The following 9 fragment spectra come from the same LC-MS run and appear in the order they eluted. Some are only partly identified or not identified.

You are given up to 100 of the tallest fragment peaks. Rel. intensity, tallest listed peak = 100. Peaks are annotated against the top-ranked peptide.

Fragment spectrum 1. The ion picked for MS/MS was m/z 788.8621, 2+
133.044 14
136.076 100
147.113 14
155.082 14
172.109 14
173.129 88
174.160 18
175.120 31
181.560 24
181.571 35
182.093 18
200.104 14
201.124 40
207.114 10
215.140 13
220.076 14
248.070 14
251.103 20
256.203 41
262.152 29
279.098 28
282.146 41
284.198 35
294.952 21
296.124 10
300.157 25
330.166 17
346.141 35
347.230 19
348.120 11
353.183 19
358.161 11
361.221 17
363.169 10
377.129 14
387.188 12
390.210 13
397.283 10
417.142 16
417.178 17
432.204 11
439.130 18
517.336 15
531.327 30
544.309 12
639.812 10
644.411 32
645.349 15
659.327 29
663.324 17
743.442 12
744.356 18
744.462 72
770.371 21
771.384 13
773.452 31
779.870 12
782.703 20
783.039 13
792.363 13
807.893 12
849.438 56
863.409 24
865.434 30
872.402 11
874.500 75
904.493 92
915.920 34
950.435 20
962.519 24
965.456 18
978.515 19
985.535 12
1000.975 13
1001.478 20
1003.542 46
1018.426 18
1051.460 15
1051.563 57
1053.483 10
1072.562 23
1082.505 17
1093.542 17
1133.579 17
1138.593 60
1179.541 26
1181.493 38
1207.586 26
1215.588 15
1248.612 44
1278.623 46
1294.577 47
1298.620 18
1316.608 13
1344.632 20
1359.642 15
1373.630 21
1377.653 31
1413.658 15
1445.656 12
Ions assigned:
  136.076 imm Y
  904.493 y7
  744.462 y6
  1138.593 y9
  1051.563 y8
  279.098 b2
  251.103 a2
  347.230 y3
  1298.620 y10
  439.130 b3
  517.336 y4
  1413.658 y11
  133.044 imm C(cam)
  147.113 y1
Match: YDC[Carbamidomethyl]SFC[Carbamidomethyl]GK[Acetyl]K[Acetyl]TVK
Match confidence: fairly high, 90%
Competing matches: nothing close

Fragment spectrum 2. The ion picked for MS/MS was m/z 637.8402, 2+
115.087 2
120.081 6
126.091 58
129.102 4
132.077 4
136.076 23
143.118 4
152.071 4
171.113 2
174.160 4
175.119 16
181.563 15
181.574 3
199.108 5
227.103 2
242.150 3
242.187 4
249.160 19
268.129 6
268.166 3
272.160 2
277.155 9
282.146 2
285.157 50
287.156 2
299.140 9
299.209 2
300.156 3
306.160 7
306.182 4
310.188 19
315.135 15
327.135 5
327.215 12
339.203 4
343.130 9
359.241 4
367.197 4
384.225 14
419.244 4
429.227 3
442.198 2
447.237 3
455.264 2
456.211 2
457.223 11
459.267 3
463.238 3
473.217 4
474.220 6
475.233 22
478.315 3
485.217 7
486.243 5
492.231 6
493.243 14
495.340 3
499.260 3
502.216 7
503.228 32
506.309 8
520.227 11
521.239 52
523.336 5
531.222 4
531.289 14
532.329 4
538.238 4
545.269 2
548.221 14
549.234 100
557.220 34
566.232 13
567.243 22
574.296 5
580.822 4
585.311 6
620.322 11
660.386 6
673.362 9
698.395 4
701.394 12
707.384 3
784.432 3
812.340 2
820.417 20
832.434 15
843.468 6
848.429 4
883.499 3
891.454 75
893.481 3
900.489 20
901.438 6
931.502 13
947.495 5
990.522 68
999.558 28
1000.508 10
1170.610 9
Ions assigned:
  891.454 y7
  990.522 y8
  126.091 imm K(ac)-NH3
  285.157 b2
  820.417 y6
  175.119 y1
  384.225 b3
  306.160 y2
  268.129 b2-NH3
  660.386 y5
  473.217 int. AC[Carbamidomethyl]QL
  580.822 y9^2
  419.244 y3
  367.197 b3-NH3
  143.118 imm K(ac)
  532.329 y4
  455.264 b4
Match: NK[Acetyl]VAC[Carbamidomethyl]QLIMR
Match confidence: high, 99%
Competing matches: nothing close

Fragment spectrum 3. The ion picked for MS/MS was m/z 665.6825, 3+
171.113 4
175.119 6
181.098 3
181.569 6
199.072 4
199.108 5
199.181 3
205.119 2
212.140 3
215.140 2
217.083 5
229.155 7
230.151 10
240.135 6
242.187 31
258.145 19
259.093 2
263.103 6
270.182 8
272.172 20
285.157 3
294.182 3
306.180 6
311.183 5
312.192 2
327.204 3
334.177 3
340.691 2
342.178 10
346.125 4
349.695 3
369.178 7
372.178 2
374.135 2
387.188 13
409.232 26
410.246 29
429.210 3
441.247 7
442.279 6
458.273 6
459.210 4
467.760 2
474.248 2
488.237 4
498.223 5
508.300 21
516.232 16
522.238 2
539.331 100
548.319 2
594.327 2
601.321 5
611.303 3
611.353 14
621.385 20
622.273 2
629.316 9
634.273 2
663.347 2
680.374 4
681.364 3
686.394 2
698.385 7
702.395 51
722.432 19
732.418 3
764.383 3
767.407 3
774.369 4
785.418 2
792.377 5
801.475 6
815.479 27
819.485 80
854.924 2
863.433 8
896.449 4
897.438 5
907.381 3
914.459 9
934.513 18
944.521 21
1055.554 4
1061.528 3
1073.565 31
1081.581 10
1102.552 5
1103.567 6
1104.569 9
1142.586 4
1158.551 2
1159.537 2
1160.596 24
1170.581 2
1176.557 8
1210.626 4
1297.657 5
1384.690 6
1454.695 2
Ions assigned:
  819.485 y7
  242.187 a2
  410.246 y7^2
  409.232 y3
  508.300 y4
  621.385 y5
  272.172 y2
  722.432 y6
  258.145 int. K[Acetyl]S
  934.513 y8
  611.353 b5
  1081.581 y9
  230.151 int. K[Acetyl]S-CO
  342.178 int. GNK[Acetyl]
  914.459 b8
  863.433 y15^2
  1176.557 b10
  270.182 b2
  441.247 b4
  698.385 b6
  240.135 int. K[Acetyl]S-H2O
  263.103 int. FD
  1384.690 y12
  306.180 b5^2
  175.119 y1
  801.475 y7-H2O
  897.438 b8-NH3
  217.083 int. SE
  199.108 int. PT
  1297.657 y11
  896.449 b8-H2O
  1210.626 y10
  680.374 b6-H2O
  199.072 int. SE-H2O
  171.113 b1
  181.098 int. PT-H2O
  767.407 b7-H2O
  294.182 int. PTL-H2O
  681.364 b6-NH3
  429.210 int. GNK[Acetyl]S
  349.695 b6^2
  1061.528 b9
  285.157 int. NK[Acetyl]
  327.204 b3
  340.691 b6-H2O^2
  785.418 b7
  548.319 int. PTLVH
  467.760 y8^2
  312.192 int. PTL
  1159.537 b10-NH3
  215.140 int. TL
  205.119 y3^2
  1158.551 b10-H2O
  594.327 b5-NH3
  854.924 y15-NH3^2
Match: [Acetyl]-KVGNK[Acetyl]SSEFDPTLVHPR
Match confidence: medium, 80%
Competing matches: nothing close

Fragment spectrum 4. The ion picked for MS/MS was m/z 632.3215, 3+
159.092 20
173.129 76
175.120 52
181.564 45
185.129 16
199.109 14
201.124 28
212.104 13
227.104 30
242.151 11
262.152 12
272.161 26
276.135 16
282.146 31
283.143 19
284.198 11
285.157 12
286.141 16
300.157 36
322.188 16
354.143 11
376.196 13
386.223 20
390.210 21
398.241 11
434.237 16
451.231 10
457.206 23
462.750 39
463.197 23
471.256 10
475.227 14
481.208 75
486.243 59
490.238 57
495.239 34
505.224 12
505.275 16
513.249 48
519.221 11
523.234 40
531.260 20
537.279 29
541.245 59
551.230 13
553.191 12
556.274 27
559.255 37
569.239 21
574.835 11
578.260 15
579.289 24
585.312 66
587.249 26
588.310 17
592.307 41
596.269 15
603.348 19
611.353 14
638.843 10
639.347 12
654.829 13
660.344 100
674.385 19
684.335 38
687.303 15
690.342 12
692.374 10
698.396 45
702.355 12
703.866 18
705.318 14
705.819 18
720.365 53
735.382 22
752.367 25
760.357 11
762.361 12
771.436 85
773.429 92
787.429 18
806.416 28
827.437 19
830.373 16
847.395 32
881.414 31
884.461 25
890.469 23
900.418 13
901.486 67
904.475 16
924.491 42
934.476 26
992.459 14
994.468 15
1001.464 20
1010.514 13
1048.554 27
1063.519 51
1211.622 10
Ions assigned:
  660.344 y5
  773.429 y6
  901.486 y7
  490.238 y4
  175.120 y1
  684.335 b6
  847.395 b7
  556.274 b5
  1048.554 y8
  884.461 y7-NH3
  457.206 b4
  830.373 b7-NH3
  994.468 b8
  376.196 y3
  262.152 y2
  398.241 int. K[Acetyl]VQ
  1211.622 y9
Match: NGDK[Acetyl]VQYFQIK[Acetyl]NNSR
Match confidence: medium, 65%
Competing matches: nothing close

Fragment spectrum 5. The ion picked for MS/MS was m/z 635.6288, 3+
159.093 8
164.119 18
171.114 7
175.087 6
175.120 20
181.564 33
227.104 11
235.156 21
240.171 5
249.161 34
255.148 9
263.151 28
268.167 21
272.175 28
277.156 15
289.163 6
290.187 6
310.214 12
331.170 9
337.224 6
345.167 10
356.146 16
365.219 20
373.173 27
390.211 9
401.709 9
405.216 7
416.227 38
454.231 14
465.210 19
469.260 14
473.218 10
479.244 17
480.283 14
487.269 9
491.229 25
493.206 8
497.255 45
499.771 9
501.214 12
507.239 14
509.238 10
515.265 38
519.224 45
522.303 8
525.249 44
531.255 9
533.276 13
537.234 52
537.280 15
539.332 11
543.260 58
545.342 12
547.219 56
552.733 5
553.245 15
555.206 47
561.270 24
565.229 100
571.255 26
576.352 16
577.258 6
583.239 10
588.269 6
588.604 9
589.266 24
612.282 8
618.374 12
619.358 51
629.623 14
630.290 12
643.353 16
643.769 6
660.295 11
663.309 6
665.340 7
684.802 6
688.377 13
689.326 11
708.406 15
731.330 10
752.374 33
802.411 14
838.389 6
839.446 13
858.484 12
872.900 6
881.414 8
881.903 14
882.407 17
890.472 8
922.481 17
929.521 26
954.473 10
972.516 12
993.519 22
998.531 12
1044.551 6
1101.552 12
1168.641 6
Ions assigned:
  525.249 y10-H2O^2
  752.374 y7
  263.151 b6-NH3^2
  175.120 y1
  882.407 y16^2 13C
  537.280 y5
  881.903 y16^2
  629.623 p-H2O^3
  390.211 y4
  881.414 y8
  665.340 y6
  577.258 b11^2
  838.389 y15^2
  872.900 y16-H2O^2
  684.802 b13^2
Match: AASAKIES[Phospho]SVESQFSAGR
Match confidence: very low, 30%
Competing matches: AASAKIESS[Phospho]VESQFSAGR (very low, 20%)

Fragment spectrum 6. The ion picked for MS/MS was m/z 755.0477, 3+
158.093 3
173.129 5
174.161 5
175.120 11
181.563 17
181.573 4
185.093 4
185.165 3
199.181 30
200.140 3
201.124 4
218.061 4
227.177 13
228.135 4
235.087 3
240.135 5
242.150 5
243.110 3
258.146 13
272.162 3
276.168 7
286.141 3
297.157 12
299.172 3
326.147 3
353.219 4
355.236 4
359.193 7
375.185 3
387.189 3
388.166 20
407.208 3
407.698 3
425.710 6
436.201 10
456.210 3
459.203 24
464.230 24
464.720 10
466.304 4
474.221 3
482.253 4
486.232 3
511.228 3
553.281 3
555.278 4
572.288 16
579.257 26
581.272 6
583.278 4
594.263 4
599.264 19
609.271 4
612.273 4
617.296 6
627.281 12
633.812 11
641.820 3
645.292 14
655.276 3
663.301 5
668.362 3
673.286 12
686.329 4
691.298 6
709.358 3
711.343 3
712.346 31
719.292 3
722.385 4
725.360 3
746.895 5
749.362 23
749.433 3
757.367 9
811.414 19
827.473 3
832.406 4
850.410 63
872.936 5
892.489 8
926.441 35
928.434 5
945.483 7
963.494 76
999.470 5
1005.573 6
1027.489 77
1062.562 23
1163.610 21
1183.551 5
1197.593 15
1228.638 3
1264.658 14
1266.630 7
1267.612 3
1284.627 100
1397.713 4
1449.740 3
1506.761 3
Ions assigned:
  963.494 y8
  850.410 y7
  579.257 y5
  459.203 b4
  464.230 y4
  1062.562 y9
  749.362 y6
  1163.610 y10
  388.166 b3
  572.288 b5
  1264.658 y11
  258.146 int. K[Acetyl]D-CO
  175.120 y1
  464.720 b10^2
  757.367 b7
  276.168 y2
  945.483 y8-H2O
  425.710 y7^2
  928.434 b10
  999.470 b11
  242.150 int. K[Acetyl]A
  1183.551 b13-H2O
  173.129 int. TV-CO
  355.236 int. K[Acetyl]AI
  686.329 b6
  228.135 int. IN
  482.253 y8^2
  201.124 int. TV
  218.061 b2
  832.406 y7-H2O
  456.210 b10-NH3^2
  1449.740 y14
  243.110 int. NAG
  407.208 y3
  375.185 y6^2
  158.093 y1-NH3
  387.189 int. TK[Acetyl]D
  272.162 int. TK[Acetyl]
  407.698 b8^2
  641.820 b14-H2O^2
  286.141 int. K[Acetyl]D
  200.140 int. IN-CO
  299.172 int. AIN
  1506.761 y15
Match: GC[Carbamidomethyl]K[Acetyl]AINAGGGATTVLTK[Acetyl]DGMTR
Match confidence: fairly high, 90%
Competing matches: nothing close

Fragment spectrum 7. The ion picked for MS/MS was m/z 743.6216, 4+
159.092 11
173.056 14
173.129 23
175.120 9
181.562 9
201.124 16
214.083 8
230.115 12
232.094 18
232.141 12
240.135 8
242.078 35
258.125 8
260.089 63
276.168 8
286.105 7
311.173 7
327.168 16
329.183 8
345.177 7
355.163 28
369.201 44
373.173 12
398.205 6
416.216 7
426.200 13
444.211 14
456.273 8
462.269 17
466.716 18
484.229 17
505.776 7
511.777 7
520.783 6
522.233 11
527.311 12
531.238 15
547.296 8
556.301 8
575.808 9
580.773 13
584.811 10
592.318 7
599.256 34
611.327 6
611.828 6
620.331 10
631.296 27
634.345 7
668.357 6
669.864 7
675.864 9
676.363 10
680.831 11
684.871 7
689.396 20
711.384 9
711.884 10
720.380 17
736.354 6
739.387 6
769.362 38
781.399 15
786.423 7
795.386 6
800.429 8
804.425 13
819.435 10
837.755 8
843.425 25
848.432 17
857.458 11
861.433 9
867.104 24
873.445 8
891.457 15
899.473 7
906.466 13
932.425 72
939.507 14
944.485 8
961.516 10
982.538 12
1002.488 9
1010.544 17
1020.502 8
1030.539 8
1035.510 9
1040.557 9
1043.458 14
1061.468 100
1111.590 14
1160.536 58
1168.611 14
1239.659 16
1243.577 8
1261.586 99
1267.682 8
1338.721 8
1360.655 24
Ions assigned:
  1061.468 y8
  1261.586 y10
  932.425 y7
  260.089 b3
  1160.536 y9
  369.201 y3
  769.362 y6
  242.078 b3-H2O
  599.256 y5
  355.163 b4-H2O
  631.296 y10^2
  843.425 y20^3
  1360.655 y11
  867.104 y21^3
  173.129 int. SL-CO
  232.094 a3
  466.716 y7^2
  484.229 y4
  201.124 int. SL
  781.399 y19^3
  531.238 y8^2
  444.211 b5
  173.056 b2
  1043.458 y8-H2O
  906.466 b16^2
  580.773 y9^2
  426.200 b5-H2O
  527.311 int. AWLR
  373.173 b4
  232.141 y2
  230.115 int. TQ
  522.233 y8-H2O^2
  159.092 imm W
  680.831 y11^2
  175.120 y1
  456.273 int. WLR
  1243.577 y10-H2O
  258.125 int. AW
  329.183 int. TQV
  416.216 a5
  345.177 a4
  311.173 int. TQV-H2O
  899.473 b8
  795.386 y13^2
  736.354 y12-NH3^2
Match: DGSLAWLRPDTK[Acetyl]TQVTVEYK[Acetyl]DDHGR
Match confidence: fairly high, 90%
Competing matches: nothing close

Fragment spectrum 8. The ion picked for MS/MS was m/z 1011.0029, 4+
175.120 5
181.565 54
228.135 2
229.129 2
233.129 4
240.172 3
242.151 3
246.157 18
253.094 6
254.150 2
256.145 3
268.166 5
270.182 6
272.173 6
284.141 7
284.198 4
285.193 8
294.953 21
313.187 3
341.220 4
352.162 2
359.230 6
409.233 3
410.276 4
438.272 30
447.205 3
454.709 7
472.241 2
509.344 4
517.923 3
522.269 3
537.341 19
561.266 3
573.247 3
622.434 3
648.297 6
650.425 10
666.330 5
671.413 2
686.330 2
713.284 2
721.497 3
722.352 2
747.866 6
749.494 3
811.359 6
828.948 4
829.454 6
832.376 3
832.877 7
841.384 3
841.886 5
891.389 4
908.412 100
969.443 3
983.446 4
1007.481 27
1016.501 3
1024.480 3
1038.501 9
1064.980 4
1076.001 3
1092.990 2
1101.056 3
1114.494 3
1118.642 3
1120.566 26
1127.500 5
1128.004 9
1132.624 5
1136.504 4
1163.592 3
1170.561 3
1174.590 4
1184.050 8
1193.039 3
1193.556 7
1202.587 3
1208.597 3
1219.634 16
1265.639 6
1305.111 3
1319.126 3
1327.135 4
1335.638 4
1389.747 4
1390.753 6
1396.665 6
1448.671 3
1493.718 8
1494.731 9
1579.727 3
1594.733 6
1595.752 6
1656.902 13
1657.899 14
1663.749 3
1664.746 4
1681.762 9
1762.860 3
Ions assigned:
  908.412 y8
  1007.481 y9
  1120.566 y10
  246.157 y2
  1219.634 y11
  1657.899 y15
  1128.004 b23-NH3^2 13C
  1184.050 b24-NH3^2
  454.709 y8^2
  832.877 b18-NH3^2 13C
  811.359 y7
  648.297 y6
  829.454 y15^2
  268.166 int. IPG
  175.120 y1
  1127.500 b23-NH3^2
  666.330 b15^2
  891.389 y8-NH3
  1664.746 b18-NH3 13C
  832.376 b18-NH3^2
  242.151 int. AAV
  1663.749 b18-NH3
  447.205 int. PWY
  313.187 int. VGVG
  561.266 y5
  229.129 y2-NH3
  228.135 int. AVG
Match: GPNGAAVGVGAQHSQDFSPWYGSIPGLK[Carbamyl]VLVPYSAEDAR
Match confidence: low, 40%
Competing matches: nothing close

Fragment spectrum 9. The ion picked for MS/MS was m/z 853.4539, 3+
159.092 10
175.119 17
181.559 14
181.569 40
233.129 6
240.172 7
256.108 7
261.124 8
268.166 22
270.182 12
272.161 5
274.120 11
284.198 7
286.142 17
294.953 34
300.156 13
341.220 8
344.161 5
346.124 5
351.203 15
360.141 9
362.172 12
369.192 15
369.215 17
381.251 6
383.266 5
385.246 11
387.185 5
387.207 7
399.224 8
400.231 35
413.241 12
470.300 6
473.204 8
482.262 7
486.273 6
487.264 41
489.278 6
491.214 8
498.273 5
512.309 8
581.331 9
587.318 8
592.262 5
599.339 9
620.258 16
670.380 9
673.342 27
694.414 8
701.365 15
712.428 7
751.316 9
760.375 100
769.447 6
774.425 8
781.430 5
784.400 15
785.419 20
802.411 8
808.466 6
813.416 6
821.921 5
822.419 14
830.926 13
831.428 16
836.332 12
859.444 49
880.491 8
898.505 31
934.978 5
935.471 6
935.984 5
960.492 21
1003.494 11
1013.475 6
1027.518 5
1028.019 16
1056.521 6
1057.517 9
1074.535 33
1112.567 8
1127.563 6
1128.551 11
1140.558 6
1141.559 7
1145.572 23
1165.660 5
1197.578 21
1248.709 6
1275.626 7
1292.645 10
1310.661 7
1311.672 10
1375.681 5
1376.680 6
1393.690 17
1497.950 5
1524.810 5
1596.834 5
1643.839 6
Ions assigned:
  760.375 y7
  859.444 y8
  487.264 y5
  400.231 y4
  1074.535 y10
  898.505 b7
  673.342 y6
  1145.572 y11
  268.166 int. PK[Acetyl]
  960.492 y9
  785.419 b6
  1393.690 y13
  369.215 int. PK[Acetyl]T
  175.119 y1
  831.428 y15^2 13C
  351.203 int. PK[Acetyl]T-H2O
  369.192 b3-H2O
  701.365 int. PK[Acetyl]TFAN
  822.419 y15-NH3^2
  300.156 int. K[Acetyl]E
  830.926 y15^2
  270.182 int. VK[Acetyl]
  413.241 int. K[Acetyl]EI
  274.120 b2
  1128.551 y11-NH3
  1292.645 y12
  159.092 imm W
  1057.517 y10-NH3
  587.318 int. PK[Acetyl]TFA
  399.224 int. VK[Acetyl]E
  512.309 int. LVK[Acetyl]E
  880.491 b7-H2O
  256.108 b2-H2O
  240.172 int. PK[Acetyl]-CO
  387.207 b3
  489.278 b8-H2O^2
  486.273 b4
  381.251 int. IPK[Acetyl]
  1056.521 y10-H2O
  1376.680 y13-H2O 13C
  1127.563 y11-H2O
  1248.709 b10-H2O
  470.300 int. SLVK[Acetyl]
  1165.660 b9
  383.266 int. LVK[Acetyl]
  821.921 y15-H2O^2
  272.161 int. K[Acetyl]T
  1375.681 y13-H2O
Match: WSLVK[Acetyl]EIPK[Acetyl]TFANTVSWSPAGR
Match confidence: fairly high, 90%
Competing matches: nothing close

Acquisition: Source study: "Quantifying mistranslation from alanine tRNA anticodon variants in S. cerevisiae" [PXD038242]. The sample comes from Saccharomyces cerevisiae. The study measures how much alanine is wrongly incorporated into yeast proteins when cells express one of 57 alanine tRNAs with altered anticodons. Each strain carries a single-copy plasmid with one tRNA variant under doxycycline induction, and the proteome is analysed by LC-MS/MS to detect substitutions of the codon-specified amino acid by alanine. Recorded for this sample: material: cells; medium: medium lacking leucine and uracil. Proteolysis: trypsin. Which instrument and fragmentation? Orbitrap Eclipse and HCD.